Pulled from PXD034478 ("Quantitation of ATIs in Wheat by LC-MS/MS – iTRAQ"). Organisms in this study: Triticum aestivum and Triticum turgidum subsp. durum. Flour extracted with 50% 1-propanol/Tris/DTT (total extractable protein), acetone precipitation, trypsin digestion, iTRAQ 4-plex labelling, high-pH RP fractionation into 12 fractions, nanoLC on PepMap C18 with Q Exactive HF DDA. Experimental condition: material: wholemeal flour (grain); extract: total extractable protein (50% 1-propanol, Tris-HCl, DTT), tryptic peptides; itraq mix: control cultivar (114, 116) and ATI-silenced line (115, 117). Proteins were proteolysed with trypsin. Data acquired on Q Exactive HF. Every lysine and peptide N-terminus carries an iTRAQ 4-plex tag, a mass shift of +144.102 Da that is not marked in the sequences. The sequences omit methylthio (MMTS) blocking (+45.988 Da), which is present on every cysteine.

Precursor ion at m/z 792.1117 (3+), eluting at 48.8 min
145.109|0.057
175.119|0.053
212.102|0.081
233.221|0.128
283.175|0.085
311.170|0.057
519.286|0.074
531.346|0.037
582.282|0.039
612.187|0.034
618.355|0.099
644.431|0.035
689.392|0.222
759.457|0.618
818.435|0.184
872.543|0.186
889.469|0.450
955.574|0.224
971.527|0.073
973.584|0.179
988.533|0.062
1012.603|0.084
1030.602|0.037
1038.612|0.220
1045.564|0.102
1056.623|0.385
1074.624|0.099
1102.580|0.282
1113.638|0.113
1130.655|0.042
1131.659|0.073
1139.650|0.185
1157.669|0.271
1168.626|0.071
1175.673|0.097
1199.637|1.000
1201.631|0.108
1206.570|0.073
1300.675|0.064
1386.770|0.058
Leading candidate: NKLDLTTTPGGVAEAVTTAAR
How sure: firm, 99%
Molecular formula: C96[13C]6H176N28[15N]2O34
Calculated monoisotopic mass: 2373.3107 Da
Mass error: +1.1 ppm
Matched intensity: 80%
Ion assignments:
145.109|0.057 = intact tag
175.119|0.053 = y(1)
212.102|0.081 = internal-PGG
233.221|0.128 = ?
283.175|0.085 = ?
311.170|0.057 = internal-PGGV
519.286|0.074 = y(5)
531.346|0.037 = b(2)
582.282|0.039 = ?
612.187|0.034 = ?
618.355|0.099 = y(6)
644.431|0.035 = b(3)
689.392|0.222 = y(7)
759.457|0.618 = b(4)
818.435|0.184 = y(8)
872.543|0.186 = b(5)
889.469|0.450 = y(9)
955.574|0.224 = b(6)-H2O
971.527|0.073 = y(10)-NH3
973.584|0.179 = b(6)
988.533|0.062 = y(10)
1012.603|0.084 = ?
1030.602|0.037 = ?
1038.612|0.220 = ?
1045.564|0.102 = y(11)
1056.623|0.385 = b(7)-H2O
1074.624|0.099 = b(7)
1102.580|0.282 = y(12)
1113.638|0.113 = ?
1130.655|0.042 = ?
1131.659|0.073 = ?
1139.650|0.185 = ?
1157.669|0.271 = b(8)-H2O
1168.626|0.071 = ?
1175.673|0.097 = b(8)
1199.637|1.000 = y(13)
1201.631|0.108 = ?
1206.570|0.073 = ?
1300.675|0.064 = y(14)
1386.770|0.058 = b(11)